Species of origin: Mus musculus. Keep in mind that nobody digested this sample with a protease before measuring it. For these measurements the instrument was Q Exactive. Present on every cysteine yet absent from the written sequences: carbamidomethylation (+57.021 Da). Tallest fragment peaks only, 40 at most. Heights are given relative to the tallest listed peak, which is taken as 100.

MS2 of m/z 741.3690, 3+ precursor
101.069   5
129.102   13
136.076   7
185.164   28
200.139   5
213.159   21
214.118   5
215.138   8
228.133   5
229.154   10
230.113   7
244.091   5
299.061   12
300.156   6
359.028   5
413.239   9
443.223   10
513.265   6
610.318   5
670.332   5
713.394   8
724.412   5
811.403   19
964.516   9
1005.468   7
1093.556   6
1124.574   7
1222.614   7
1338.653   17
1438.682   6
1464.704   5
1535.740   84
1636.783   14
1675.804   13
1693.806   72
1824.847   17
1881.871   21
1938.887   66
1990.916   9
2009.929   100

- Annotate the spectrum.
  1222.614,y11+
1438.682,y13+ +SE
1535.740,y14+ +P
1636.783,y15+ +T
1693.806,y16+ +G
1824.847,y17+ +M
1881.871,y18+ +G
1938.887,y19+ +G
2009.929,y20+ +A
1005.468,y20++
213.159,b2+ +VL
1675.804,y16-H2O+
185.164,a2+

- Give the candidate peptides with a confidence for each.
  VLAGGMGTPSEEEPSRPSPAPR
Est. probability: 99%

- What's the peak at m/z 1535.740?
  m/z 1535.740 is identified as y14+, representing the last 14 residues (PSEEEPSRPSPAPR), charge 1+.

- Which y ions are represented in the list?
  y11, y13, y14, y15, y16, y17, y18, y19 and y20.

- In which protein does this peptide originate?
  Huntingtin-interacting protein 1-related protein (Hip1r, Q9JKY5), residues 1010 to 1031.